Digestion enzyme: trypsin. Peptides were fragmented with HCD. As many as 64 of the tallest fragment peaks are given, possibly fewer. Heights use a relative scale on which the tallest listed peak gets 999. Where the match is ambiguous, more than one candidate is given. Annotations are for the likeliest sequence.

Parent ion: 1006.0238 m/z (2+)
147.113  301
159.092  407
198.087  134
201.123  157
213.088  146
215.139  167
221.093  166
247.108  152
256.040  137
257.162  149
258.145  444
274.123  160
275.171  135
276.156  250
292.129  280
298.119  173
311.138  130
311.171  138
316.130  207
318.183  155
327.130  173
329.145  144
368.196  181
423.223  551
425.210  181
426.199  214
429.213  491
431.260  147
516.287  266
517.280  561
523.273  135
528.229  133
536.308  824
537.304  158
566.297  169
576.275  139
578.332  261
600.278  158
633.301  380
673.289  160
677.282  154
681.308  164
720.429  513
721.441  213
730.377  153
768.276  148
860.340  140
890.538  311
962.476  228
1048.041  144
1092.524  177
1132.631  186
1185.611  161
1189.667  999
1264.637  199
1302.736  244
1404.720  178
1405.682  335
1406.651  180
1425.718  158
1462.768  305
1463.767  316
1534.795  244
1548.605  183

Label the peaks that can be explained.
147.113 (y1), 276.156 (y2), 423.223 (y3), 536.308 (y4), 720.429 (y6), 890.538 (y8), 1132.631 (y11), 1189.667 (y12), 1302.736 (y13), 1462.768 (y14), 221.093 (b2), 258.145 (y2-H2O), 1463.767 (y14 isotope)

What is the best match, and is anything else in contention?
YGIGSAC[Carbamidomethyl]IGGGQGIAILFEK (prob. 99%)

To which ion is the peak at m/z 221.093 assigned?
The ion observed at m/z 221.093 is b2. It represents the first 2 residues (YG), charge 1+.

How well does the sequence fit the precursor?
The computed m/z is 1006.0195; the error is therefore +4.3 ppm.